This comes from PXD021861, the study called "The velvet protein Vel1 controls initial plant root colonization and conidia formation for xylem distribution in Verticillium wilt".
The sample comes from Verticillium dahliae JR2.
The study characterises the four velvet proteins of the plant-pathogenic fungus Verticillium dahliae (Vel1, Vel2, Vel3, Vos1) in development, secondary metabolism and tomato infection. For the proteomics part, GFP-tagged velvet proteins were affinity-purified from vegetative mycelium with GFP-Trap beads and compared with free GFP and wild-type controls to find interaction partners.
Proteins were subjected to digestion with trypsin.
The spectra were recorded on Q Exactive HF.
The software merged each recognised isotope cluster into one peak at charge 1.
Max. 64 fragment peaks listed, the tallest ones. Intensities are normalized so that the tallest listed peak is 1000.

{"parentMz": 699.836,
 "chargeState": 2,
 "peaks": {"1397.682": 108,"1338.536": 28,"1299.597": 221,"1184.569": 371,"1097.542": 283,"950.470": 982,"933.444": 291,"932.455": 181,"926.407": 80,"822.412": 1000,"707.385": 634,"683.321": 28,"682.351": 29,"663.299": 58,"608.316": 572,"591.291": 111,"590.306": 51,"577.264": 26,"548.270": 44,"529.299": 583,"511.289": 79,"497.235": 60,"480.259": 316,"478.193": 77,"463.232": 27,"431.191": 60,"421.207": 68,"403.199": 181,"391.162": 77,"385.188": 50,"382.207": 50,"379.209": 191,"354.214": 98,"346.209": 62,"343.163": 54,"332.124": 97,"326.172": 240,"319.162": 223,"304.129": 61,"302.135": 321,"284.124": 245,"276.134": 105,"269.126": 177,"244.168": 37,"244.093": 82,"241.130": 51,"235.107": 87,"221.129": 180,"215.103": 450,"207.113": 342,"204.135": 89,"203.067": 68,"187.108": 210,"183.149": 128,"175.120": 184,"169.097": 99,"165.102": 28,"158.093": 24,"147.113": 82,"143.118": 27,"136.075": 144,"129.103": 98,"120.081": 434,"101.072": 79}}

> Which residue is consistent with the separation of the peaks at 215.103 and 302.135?
That is a gap of 87.032, so it matches serine (S) (residue mass 87.032).

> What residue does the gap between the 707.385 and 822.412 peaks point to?
The spacing of 115.027 matches aspartate (D), whose residue mass is 115.027.

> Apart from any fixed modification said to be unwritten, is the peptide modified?
Negative.

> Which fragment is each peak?
immonium Q at 101.07, immonium F at 120.08, y1-17 at 158.09, y1 at 175.12, a2 at 187.11, DS internal at 203.07, SF-28 internal at 207.11, b2 at 215.10, SF internal at 235.11, QD internal at 244.09, FQ internal at 276.13, b3-18 at 284.12, b3 at 302.14, QDV internal at 343.16, y3 at 379.21, FQD internal at 391.16, y7-17^2 at 403.20, b4-18 at 431.19, y4-17 at 463.23, DSFQ internal at 478.19, y4 at 480.26, b5 at 577.26, y5-18 at 590.31, y5-17 at 591.29, y5 at 608.32, y6 at 707.39, y7 at 822.41, y8-18 at 932.46, y8-17 at 933.44, y8 at 950.47, y9 at 1097.54, y10 at 1184.57, y11 at 1299.60

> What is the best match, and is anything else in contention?
VDSFQDVQTGFR
Conf.: firm, 99%

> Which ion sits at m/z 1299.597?
Identity of m/z 1299.597: y11 - the last 11 residues (DSFQDVQTGFR), charge 1+.

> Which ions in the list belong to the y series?
y1, y3, y4, y5, y6, y7, y8, y9, y10 and y11.

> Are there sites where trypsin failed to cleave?
No, none.